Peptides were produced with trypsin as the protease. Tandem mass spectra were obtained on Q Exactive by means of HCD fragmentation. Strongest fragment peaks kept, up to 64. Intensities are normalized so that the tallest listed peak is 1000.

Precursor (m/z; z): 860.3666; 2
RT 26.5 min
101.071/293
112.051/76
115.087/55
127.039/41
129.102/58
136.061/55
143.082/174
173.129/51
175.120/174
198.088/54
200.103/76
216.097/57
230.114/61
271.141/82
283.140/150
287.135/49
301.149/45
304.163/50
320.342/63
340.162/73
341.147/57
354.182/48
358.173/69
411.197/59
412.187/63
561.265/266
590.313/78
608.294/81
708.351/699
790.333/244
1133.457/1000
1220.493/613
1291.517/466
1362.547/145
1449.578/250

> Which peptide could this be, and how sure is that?
AAQSAASPMDNDQEER
Confidence: near certain

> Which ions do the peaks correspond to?
175.120 = y1 | 304.163 = y2 | 561.265 = y4 | 790.333 = y6 | 1133.457 = y9 | 1220.493 = y10 | 1291.517 = y11 | 143.082 = b2 | 271.141 = b3 | 358.173 = b4 | 287.135 = y2-NH3 | 340.162 = b4-H2O | 341.147 = b4-NH3 | 411.197 = b5-H2O | 412.187 = b5-NH3 | 115.087 = a2 | 198.088 = int. QS-H2O | 200.103 = int. AQ | 216.097 = int. QS | 230.114 = int. SAA | 101.071 = imm. Q